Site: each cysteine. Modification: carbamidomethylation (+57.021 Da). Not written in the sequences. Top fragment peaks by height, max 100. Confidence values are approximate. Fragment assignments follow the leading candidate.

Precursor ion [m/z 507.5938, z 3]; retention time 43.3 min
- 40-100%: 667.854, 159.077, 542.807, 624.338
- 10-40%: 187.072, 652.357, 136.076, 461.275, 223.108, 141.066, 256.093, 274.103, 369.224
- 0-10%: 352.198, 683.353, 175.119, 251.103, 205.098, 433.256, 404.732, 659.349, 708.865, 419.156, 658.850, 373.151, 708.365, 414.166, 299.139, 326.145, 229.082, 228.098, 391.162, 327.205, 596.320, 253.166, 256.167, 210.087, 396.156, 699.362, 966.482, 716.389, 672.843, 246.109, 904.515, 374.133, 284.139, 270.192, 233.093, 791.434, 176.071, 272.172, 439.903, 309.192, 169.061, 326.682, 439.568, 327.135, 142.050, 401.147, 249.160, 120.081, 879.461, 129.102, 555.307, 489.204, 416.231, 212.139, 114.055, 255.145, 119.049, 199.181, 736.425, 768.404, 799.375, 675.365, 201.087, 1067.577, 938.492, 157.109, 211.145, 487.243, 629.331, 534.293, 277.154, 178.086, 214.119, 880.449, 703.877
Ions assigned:
175.119 y1
272.172 y2
369.224 y3
555.307 y4
652.357 y5
326.682 y5 2+
404.732 y6 2+
461.275 y7 2+
542.807 y8 2+
624.338 y9 2+
667.854 y10 2+
187.072 b2
274.103 b3
157.109 y1-H2O
255.145 y2-NH3
352.198 y3-NH3
791.434 y6-NH3
904.515 y7-NH3
1067.577 y8-NH3
534.293 y8-NH3 2+
658.850 y10-H2O 2+
169.061 b2-H2O
256.093 b3-H2O
419.156 b4-H2O
159.077 a2
246.109 a3
223.108 int SY-CO
233.093 int SY-H2O
249.160 int YL-CO
251.103 int SY
270.192 int LR
277.154 int YL
284.139 int PW
299.139 int YY-CO
327.135 int YY
396.156 int SYY-H2O
414.166 int SYY
433.256 int YLR
596.320 int YYLR
136.076 imm. Y
659.349 y10-H2O 2+ 13C
Best candidate: N(deam)ASYYLRPWPPR (prob. 99%)
Molecular formula: C72H101N19O18; Calculated monoisotopic mass: 1519.7572 Da; Mass error: +1.6 ppm; Species: Homo sapiens; Measured neutral mass: 1519.760 Da; Order taken from the database: N1-A2

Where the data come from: Sample from Homo sapiens. Protease: trypsin. The peptide ions were fragmented by HCD.